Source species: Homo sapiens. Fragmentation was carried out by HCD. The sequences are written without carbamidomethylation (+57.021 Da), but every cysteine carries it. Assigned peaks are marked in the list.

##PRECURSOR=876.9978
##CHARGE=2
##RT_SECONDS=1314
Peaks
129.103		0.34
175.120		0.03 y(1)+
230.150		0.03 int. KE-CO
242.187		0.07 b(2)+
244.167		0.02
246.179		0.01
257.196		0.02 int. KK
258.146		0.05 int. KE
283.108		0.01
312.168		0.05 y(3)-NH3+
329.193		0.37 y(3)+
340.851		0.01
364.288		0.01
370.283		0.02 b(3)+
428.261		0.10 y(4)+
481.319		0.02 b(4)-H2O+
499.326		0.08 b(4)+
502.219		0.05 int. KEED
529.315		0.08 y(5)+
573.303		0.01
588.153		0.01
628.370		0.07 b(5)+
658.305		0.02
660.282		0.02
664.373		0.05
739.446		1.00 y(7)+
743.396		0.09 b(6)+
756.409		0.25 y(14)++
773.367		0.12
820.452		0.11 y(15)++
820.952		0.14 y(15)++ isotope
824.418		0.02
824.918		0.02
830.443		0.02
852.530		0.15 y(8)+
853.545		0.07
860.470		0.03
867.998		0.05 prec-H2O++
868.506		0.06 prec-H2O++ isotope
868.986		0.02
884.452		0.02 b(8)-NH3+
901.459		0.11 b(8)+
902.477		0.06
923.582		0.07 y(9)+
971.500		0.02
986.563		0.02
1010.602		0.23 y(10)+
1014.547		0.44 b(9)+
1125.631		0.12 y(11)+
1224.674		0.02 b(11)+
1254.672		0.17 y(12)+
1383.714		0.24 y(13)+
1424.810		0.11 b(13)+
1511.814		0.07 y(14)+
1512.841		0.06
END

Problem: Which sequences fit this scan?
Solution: IKKEEDSAIPITVPGR
Probability correct: 99%
Other contenders: none

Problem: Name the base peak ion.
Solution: The ion y(7)+ accounts for m/z 739.446: the last 7 residues (PITVPGR), charge 1+.

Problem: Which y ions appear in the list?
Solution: y1, y3, y4, y5, y7, y8, y9, y10, y11, y12, y13, y14 and y15.